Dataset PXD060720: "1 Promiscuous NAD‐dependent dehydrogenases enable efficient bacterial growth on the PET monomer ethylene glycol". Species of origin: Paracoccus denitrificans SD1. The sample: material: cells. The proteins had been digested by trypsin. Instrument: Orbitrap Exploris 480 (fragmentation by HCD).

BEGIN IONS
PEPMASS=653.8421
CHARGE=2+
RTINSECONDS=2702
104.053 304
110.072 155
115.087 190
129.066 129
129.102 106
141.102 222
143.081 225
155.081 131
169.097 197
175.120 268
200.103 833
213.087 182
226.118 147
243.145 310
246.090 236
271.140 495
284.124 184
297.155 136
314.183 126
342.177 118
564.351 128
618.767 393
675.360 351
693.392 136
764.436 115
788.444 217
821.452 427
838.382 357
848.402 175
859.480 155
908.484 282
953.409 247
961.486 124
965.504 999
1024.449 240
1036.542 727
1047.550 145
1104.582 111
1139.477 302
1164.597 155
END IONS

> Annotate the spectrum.
175.120: y1 +R
564.351: y4 +YLL
693.392: y5 +E
764.436: y6 +A
821.452: y7 +G
908.484: y8 +S
965.504: y9 +G
1036.542: y10 +A
1164.597: y12 +GA
143.081: b2 +AA
200.103: b3 +G
271.140: b4 +A
342.177: b5 +A
115.087: a2
243.145: a4
314.183: a5
129.066: internal AG

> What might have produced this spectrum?
- AAGAAGSGAEYLLR, 99%
Another precursor seems to contribute: APDADGGFSWER/2 at m/z 654.29, with b2 169.097, b3 284.124, y7 838.382, y8 953.409, y9 1024.449, y10 1139.477